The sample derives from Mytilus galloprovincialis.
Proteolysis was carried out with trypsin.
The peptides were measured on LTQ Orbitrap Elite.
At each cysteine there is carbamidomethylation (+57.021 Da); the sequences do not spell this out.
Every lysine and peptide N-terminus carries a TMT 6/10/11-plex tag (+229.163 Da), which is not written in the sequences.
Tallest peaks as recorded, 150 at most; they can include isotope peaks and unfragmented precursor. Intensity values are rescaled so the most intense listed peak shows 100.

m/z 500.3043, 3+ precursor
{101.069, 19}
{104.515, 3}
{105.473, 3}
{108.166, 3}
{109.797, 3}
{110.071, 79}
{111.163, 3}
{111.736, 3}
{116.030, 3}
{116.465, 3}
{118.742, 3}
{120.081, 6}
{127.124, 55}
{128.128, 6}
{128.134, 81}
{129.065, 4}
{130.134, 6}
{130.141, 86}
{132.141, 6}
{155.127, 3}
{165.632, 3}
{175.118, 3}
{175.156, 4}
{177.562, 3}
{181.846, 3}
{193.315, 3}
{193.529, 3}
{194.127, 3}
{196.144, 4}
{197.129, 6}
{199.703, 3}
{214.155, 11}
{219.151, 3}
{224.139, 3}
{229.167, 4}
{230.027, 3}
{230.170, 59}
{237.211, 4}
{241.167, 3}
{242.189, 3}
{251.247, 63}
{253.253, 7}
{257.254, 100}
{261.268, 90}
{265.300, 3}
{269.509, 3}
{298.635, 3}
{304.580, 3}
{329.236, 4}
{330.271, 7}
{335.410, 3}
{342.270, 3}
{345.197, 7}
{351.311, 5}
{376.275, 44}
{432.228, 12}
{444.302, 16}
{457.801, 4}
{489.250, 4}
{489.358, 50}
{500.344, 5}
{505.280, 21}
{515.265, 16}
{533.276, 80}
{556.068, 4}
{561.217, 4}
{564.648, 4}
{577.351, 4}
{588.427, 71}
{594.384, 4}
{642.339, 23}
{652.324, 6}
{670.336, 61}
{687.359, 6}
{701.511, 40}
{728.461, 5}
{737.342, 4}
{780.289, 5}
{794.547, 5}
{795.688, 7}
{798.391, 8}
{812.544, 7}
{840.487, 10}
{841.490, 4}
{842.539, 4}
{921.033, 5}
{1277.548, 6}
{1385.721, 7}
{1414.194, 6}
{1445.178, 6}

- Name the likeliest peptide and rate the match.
  DSTHQIVLK (confident)

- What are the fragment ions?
  y1 at 376.275 | y2 at 489.358 | y3 at 588.427 | y4 at 701.511 | b1 at 345.197 | b2 at 432.228 | b3 at 533.276 | b4 at 670.336 | b5 at 798.391 | y5-NH3 at 812.544 | b3-H2O at 515.265 | b4-H2O at 652.324 | a3 at 505.280 | a4 at 642.339 | immonium Q at 101.069 | immonium H at 110.071 | tag ion at 230.170 | reporter ion at 127.124 | reporter ion at 128.128 | reporter ion at 128.134 | reporter ion at 130.134 | reporter ion at 130.141

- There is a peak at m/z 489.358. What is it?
  Peak m/z 489.358 -> y2: the last 2 residues (LK), charge 1+.

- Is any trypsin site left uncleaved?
  No missed cleavages.